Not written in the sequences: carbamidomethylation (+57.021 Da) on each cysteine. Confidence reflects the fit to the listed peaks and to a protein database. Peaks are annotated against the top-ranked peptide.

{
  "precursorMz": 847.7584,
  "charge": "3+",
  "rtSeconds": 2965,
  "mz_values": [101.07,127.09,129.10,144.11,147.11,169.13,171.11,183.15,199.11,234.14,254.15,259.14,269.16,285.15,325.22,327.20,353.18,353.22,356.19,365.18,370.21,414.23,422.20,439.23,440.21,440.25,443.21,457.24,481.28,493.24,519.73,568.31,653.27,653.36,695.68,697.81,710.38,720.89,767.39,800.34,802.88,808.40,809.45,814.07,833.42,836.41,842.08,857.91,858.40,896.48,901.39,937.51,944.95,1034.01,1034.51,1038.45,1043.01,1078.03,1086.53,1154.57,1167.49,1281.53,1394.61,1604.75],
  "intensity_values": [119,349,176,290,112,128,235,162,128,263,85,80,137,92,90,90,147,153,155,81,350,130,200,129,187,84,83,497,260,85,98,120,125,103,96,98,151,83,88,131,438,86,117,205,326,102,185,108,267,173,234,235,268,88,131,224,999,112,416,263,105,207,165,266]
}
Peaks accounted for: 147.11 y1+ +K; 234.14 y2+ +S; 365.18 y3+ +M; 422.20 y4+ +G; 493.24 y5+ +A; 653.27 y6+ +C; 800.34 y7+ +F; 901.39 y8+ +T; 1038.45 y9+ +H; 519.73 y9++; 1167.49 y10+ +E; 1281.53 y11+ +N; 1394.61 y12+ +L; 697.81 y12++; 1604.75 y14+ +PI; 802.88 y14++; 944.95 y17++ +GVQ; 1043.01 y19++ +PV; 1086.53 y20++ +S; 767.39 y21+++ +K; 370.21 b3+ +(+43.01)-TPK; 457.24 b4+ +S; 653.36 b6+ +PV; 710.38 b7+ +G; 809.45 b8+ +V; 937.51 b9+ +Q; 1154.57 b21++; 129.10 y1-H2O+; 857.91 y15-H2O++; 858.40 y15-NH3++; 1034.01 y19-H2O++; 1034.51 y19-NH3++; 1078.03 y20-NH3++; 353.18 b3-NH3+; 439.23 b4-H2O+; 440.21 b4-NH3+; 842.08 parent-NH3+++; 254.15 int. PVG; 285.15 int. GVQ; 353.22 int. PVGV; 481.28 int. PVGVQ; 101.07 imm(Q)
Matches:
1. (+43.01)-TPKSPVGVQPILNEHTFCAGMSK	99%
PTMs: carbamylation on the N-terminus
Monoisotopic mass: 2540.2516 Da
Mass error: +0.7 ppm
Explained intensity: 72%
Neutral mass: 2540.253 Da
Residues the ladder does not order: T1-P2, P5-V6, P10-I11

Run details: Taxon: Homo sapiens. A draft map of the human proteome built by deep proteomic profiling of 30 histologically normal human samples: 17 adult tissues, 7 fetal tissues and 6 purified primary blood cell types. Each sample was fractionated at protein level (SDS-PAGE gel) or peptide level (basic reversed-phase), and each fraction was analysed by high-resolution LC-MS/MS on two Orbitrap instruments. Recorded for this sample: clinical group: histologically normal; time: adult; material: lung; extract: SDS-PAGE gel protein fractionation; method: gel fractionation, LTQ Orbitrap Velos; fraction: 14. For digestion, trypsin was used. The fragments were produced by HCD.